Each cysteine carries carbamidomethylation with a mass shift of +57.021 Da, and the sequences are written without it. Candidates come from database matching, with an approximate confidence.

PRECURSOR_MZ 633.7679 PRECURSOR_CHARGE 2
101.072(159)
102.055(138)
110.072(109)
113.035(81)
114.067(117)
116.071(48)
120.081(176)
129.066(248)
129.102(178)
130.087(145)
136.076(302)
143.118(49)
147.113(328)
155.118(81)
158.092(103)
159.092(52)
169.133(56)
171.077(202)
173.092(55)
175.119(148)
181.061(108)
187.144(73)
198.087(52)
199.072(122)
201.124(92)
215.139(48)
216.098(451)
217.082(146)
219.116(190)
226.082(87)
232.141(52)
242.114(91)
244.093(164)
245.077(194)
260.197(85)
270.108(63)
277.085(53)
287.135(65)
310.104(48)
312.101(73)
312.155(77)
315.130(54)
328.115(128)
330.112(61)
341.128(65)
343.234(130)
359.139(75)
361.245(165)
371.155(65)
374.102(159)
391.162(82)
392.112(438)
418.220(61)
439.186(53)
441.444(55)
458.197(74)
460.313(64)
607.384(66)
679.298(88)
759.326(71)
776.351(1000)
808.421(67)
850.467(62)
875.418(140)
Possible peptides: {"DEM[Oxidation]VPTCWGR": "almost certain"}
Modified residues: oxidation on M3; Formula: C52H79N15O18S2; Theoretical neutral mass: 1265.5169 Da; Error: +3.4 ppm; Matched intensity: 37%; Backbone bonds with an ion: 7 of 9; Observed mass: 1265.521 Da
Annotated peaks:
101.072(159) (?)
102.055(138) (E immonium)
110.072(109) (?)
113.035(81) (?)
114.067(117) (?)
116.071(48) (?)
120.081(176) (?)
129.066(248) (?)
129.102(178) (?)
130.087(145) (?)
136.076(302) (?)
143.118(49) (?)
147.113(328) (?)
155.118(81) (?)
158.092(103) (y_1-NH3)
159.092(52) (W immonium)
169.133(56) (?)
171.077(202) (?)
173.092(55) (?)
175.119(148) (y_1)
181.061(108) (?)
187.144(73) (?)
198.087(52) (?)
199.072(122) (?)
201.124(92) (?)
215.139(48) (?)
216.098(451) (?)
217.082(146) (a_2)
219.116(190) (?)
226.082(87) (?)
232.141(52) (y_2)
242.114(91) (?)
244.093(164) (?)
245.077(194) (b_2)
260.197(85) (?)
270.108(63) (?)
277.085(53) (?)
287.135(65) (?)
310.104(48) (?)
312.101(73) (?)
312.155(77) (?)
315.130(54) (?)
328.115(128) (b_3-CH4SO)
330.112(61) (?)
341.128(65) (PTC-H2O internal)
343.234(130) (?)
359.139(75) (PTC internal)
361.245(165) (?)
371.155(65) (?)
374.102(159) (b_3-H2O)
391.162(82) (?)
392.112(438) (b_3)
418.220(61) (y_3)
439.186(53) (?)
441.444(55) (?)
458.197(74) (?)
460.313(64) (?)
607.384(66) (?)
679.298(88) (y_5)
759.326(71) (y_6-NH3)
776.351(1000) (y_6)
808.421(67) (?)
850.467(62) (?)
875.418(140) (y_7)

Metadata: The material is from Rattus norvegicus. The sample: method: nanoLC-MS/MS, data-dependent acquisition, label-free. The protease used was trypsin.